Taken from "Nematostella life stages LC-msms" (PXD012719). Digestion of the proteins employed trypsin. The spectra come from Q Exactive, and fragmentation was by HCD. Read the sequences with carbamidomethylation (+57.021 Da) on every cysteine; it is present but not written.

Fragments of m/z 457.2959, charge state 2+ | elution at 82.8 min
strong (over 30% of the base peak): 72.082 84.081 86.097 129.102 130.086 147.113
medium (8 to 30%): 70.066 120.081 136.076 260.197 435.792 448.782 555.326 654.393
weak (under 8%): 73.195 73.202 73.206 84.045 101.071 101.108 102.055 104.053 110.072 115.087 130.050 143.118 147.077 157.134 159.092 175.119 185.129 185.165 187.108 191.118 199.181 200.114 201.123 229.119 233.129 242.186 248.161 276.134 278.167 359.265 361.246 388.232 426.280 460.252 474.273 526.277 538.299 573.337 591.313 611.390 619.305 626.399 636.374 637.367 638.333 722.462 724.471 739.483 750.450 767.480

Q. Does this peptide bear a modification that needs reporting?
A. Yes, carbamylation on the N-terminus.

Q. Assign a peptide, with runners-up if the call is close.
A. (+43.01)-RLIEVLK
Match confidence: probable

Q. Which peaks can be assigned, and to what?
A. imm. V 72.082; imm. E-H2O 84.045; imm. K-NH3 84.081; imm. L/I 86.097; imm. K 101.108; imm. E 102.055; y1-H2O 129.102; y1-NH3 130.086; y1 147.113; b1 200.114; int EV-CO 201.123; int EV 229.119; y2-H2O 242.186; y2 260.197; b4²⁺ 278.167; y3 359.265; b3 426.280; prec-NH3²⁺ 448.782; b4-NH3 538.299; b4 555.326; a5 626.399; b5-NH3 637.367; b5 654.393; a6 739.483; b6-NH3 750.450; b6 767.480

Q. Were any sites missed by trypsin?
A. 1 found, after R1.

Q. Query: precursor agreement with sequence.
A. With a calculated m/z of 457.2951, the error comes to +1.7 ppm.

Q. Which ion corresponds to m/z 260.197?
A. What appears at m/z 260.197 is y2, namely the last 2 residues (LK), charge 1+.